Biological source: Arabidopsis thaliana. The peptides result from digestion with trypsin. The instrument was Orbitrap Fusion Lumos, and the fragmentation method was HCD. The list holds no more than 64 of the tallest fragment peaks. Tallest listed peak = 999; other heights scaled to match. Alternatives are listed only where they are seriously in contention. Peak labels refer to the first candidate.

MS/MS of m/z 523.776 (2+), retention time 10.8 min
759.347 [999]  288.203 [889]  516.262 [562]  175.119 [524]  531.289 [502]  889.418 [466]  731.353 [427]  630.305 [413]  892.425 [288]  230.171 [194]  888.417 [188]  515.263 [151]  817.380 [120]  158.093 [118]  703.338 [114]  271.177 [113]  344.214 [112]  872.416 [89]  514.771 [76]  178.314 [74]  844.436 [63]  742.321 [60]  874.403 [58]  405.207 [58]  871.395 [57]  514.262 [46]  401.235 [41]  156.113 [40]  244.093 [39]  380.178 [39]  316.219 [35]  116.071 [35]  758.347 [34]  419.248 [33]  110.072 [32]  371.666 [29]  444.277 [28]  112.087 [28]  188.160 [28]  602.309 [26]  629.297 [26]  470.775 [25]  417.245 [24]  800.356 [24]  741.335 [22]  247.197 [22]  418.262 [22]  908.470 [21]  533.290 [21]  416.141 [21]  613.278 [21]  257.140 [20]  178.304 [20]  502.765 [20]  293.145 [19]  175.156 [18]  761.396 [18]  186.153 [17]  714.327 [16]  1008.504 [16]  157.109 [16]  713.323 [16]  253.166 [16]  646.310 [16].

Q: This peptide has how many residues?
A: Residues: 7.

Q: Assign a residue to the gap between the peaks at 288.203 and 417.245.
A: The peaks are 129.042 apart, matching glutamate (E) with residue mass 129.043.

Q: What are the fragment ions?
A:
ion	m/z
b5	759.347
y2	288.203
b3	516.262
y1	175.119
y4	531.289
a5	731.353
b4	630.305
intact tag	230.171
parent-NH3++	515.263
y1-NH3	158.093
y6	703.338
y2-NH3	271.177
b1	344.214
parent-H2O++	514.771
b5-NH3	742.321
y4-NH3	514.262
b2	401.235
int(NE)	244.093
a1	316.219
R-NH3 immonium	112.087
a4	602.309
y3	417.245
b5-H2O	741.335
int(GDNE)	416.141
b4-NH3	613.278
y4-H2O++	257.140
y1-H2O	157.109
y5	646.310

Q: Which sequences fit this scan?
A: (tmt)-NGDNEIR
How sure: near certain

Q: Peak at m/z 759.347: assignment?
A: The signal at m/z 759.347 is annotated b5: the first 5 residues (NGDNE), charge 1+.